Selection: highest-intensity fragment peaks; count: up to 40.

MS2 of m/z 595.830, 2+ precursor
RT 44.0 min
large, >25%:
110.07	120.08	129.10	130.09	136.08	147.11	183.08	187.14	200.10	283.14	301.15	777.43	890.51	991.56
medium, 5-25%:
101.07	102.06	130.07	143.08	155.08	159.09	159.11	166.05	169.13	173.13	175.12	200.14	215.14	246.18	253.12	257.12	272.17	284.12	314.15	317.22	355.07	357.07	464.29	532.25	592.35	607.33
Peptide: AQTLGQQFAVK (prob. 99%)
Mods: none
Bond coverage: 8 of 10
From protein: Nucleolar protein 14 homolog (l(3)07882, Q9VEJ2)
Position in protein: 74-84
Protein's organism: Drosophila melanogaster
Order not fixed by the main ion series: A1-Q2, G5-Q6
Ions assigned:
147.11  y1
246.18  y2
317.22  y3
464.29  y4
592.35  y5
777.43  y7
890.51  y8
991.56  y9
200.10  b2
301.15  b3
129.10  y1-H2O
130.09  y1-NH3
183.08  b2-NH3
283.14  b3-H2O
284.12  b3-NH3
187.14  internal TL-CO
215.14  internal TL
257.12  internal QQ
314.15  internal GQQ
101.07  Q immonium
120.08  F immonium

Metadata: organism=Drosophila melanogaster. The peptides result from digestion with trypsin. Acquisition: HCD on Q Exactive.